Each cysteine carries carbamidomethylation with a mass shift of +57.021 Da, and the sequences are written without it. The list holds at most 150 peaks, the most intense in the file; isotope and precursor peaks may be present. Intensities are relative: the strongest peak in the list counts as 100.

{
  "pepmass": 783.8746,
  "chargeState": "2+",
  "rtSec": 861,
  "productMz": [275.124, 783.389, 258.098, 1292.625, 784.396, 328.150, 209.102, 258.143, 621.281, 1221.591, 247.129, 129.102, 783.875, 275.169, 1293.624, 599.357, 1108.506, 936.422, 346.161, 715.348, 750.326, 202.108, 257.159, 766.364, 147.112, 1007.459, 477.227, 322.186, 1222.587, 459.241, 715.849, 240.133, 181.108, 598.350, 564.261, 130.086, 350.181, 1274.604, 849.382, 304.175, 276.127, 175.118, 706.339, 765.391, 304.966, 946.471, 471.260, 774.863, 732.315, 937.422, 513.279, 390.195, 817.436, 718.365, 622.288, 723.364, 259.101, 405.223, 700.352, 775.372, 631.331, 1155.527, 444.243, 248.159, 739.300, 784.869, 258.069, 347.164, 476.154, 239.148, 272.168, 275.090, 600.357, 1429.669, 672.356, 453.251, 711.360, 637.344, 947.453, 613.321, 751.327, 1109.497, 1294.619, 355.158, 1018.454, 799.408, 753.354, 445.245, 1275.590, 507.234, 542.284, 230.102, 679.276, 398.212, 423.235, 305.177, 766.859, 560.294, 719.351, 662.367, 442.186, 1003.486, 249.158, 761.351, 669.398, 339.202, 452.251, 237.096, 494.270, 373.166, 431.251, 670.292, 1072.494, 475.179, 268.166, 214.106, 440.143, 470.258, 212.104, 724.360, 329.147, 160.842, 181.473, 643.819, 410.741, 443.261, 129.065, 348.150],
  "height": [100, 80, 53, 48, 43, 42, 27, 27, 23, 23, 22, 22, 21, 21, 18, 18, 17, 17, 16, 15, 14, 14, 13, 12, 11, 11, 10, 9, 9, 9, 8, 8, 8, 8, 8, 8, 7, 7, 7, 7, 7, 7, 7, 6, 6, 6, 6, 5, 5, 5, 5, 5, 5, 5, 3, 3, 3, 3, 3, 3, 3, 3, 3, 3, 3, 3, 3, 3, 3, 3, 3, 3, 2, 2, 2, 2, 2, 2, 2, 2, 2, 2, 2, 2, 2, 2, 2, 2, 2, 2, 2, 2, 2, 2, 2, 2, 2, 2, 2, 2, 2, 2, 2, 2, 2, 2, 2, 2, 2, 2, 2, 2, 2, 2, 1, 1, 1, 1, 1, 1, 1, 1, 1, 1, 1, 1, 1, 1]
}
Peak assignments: 129.10 -> y1-H2O, 130.09 -> y1-NH3, 147.11 -> y1, 181.11 -> HA-CO internal, 209.10 -> HA internal, 247.13 -> a2, 257.16 -> y2-H2O, 258.14 -> y2-NH3, 275.12 -> b2, 275.17 -> y2, 276.13 -> b2 M+1, 322.19 -> HAL internal, 328.15 -> b3-H2O, 346.16 -> b3, 347.16 -> b3 M+1, 373.17 -> y3-NH3, 390.20 -> y3, 423.24 -> HALT internal, 431.25 -> a4, 459.24 -> b4, 477.23 -> y4, 542.28 -> b5-H2O, 560.29 -> b5, 564.26 -> y5, 613.32 -> b6-H2O, 621.28 -> y6, 622.29 -> y6 M+1, 631.33 -> b6, 700.35 -> b7-H2O, 706.34 -> y14-H2O^2, 715.35 -> y14^2, 715.85 -> y14^2 M+1, 718.37 -> b7, 732.32 -> y7-H2O, 750.33 -> y7, 751.33 -> y7 M+1, 774.86 -> parent-H2O^2, 775.37 -> parent-H2O^2 M+1, 783.88 -> parent^2, 799.41 -> b8-H2O, 817.44 -> b8, 849.38 -> y8, 936.42 -> y9, 937.42 -> y9 M+1, 946.47 -> b9, 1003.49 -> b10, 1007.46 -> y10, 1072.49 -> b11-H2O, 1108.51 -> y11, 1221.59 -> y12, 1222.59 -> y12 M+1, 1274.60 -> y13-H2O, 1275.59 -> y13-NH3, 1292.63 -> y13, 1293.62 -> y13 M+1, 1294.62 -> y13 M+2, 1429.67 -> y14
ID: HHALTASVEGSSDQK
Conf.: almost certain, 99%
Molecular formula: C64H103N21O25 | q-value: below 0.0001 | Source protein: UDP-N-acetylglucosamine transferase subunit ALG13 (Alg13, Q9D8C3) | Protein positions: 391-405 | Taxon: Mus musculus | Observed mass: 1565.735 Da | Residues whose order the peaks leave open: none

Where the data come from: Sample organism: Mus musculus. Recorded for this sample: material: male germ cells; fraction: fraction 1. Proteolysis was carried out with trypsin. Instrument and fragmentation method: Q Exactive HF, HCD.